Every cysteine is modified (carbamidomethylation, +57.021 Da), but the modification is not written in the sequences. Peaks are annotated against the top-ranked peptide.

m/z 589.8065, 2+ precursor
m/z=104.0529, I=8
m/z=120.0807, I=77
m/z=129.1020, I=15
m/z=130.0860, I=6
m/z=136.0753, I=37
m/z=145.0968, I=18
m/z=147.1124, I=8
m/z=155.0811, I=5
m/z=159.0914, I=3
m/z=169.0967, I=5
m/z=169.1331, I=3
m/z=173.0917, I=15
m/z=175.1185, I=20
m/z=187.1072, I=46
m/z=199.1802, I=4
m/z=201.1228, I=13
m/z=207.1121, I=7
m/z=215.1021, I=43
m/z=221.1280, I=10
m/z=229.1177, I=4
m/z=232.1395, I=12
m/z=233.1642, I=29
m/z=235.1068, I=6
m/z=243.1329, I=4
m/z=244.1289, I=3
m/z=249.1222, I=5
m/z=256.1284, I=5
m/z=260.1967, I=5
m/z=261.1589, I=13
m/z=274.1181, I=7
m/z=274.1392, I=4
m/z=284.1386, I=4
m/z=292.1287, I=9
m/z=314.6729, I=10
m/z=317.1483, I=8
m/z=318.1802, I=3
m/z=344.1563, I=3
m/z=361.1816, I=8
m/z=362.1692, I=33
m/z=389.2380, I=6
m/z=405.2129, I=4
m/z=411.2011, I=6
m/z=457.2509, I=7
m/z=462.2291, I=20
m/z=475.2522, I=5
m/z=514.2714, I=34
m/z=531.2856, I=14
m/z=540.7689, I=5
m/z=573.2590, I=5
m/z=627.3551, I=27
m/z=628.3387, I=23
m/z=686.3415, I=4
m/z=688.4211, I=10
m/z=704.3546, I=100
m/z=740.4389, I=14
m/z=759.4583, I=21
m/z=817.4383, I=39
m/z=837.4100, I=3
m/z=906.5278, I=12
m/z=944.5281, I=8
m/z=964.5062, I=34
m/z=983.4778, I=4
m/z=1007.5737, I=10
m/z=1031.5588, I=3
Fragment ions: {"y1 +R": 175.1185, "y2 +G": 232.1395, "y3 +E": 361.1816, "y4 +T": 462.2291, "y6 +LE": 704.3546, "y7 +I": 817.4383, "y8 +F": 964.5062, "b2 +DV": 215.1021, "b3 +F": 362.1692, "b4 +I": 475.2522, "y5-H2O": 573.2590, "y6-H2O": 686.3415, "b3-H2O": 344.1563, "a2": 187.1072, "int. FI-CO": 233.1642, "int. LE": 243.1329, "int. FI": 261.1589, "Imm-F": 120.0807}
ID: DVFILETEGR
Match confidence: very strong
Mods: none
Monoisotopic mass: 1177.5979 Da
Precursor error: +0.5 ppm
Share of listed intensity explained: 53%
Backbone bonds with an ion: 7 of 9
Protein: Gelsolin-like protein 1 (LOC116300247, A0A6P8IE69)
Observed mass: 1177.598 Da
Likely also present: TATFAVSILEK, 2+, precursor 590.33. Ions: y1 147.1124, b2 173.0917, b3 274.1392, y3 389.2380, y6 688.4211, y7 759.4583, y8 906.5278, y9 1007.5737

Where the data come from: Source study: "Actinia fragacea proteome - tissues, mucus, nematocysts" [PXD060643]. Organism of origin: Actinia fragacea. Sample conditions: material: nematocysts; extract: SDT buffer protein extract, trypsin digest. Peptides were produced with trypsin as the protease. Measurements were performed with Q Exactive HF as the instrument.